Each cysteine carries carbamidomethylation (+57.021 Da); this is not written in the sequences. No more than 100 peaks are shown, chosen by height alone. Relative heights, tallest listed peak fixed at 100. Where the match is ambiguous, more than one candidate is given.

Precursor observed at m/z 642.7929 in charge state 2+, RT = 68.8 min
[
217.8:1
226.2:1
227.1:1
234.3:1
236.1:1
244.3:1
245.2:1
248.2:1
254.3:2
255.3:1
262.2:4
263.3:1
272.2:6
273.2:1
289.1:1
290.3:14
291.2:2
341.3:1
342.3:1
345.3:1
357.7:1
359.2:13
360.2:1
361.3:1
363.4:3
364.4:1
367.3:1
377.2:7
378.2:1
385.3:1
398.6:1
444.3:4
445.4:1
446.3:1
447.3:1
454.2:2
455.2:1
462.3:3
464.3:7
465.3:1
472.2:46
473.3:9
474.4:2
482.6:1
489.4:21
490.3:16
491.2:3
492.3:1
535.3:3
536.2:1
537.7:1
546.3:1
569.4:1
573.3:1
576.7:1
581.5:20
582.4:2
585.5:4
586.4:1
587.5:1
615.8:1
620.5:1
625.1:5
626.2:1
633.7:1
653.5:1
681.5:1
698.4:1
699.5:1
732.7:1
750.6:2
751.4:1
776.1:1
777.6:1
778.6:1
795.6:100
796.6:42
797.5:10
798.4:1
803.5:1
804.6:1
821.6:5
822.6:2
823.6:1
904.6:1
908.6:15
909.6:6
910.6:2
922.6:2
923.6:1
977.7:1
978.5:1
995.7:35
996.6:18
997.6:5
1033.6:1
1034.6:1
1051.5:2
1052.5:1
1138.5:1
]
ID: unidentified

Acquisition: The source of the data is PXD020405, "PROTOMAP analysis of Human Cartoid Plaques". In terms of species, the sample is from Homo sapiens. 100 µg protein extract separated on 10% SDS-PAGE; each lane cut into 22 bands, in-gel trypsin digestion; label-free LC-MS/MS on LTQ or LTQ Orbitrap Velos. Sample details: material: carotid atherosclerotic plaque tissue; clinical group: carotid atherosclerosis; method: SDS-PAGE in-gel tryptic digest, label-free LC-MS/MS; fraction: gel band 5. The sample was digested using trypsin. Method used for fragmentation: CID. Fragment masses are of low resolution, good to about 0.5 m/z.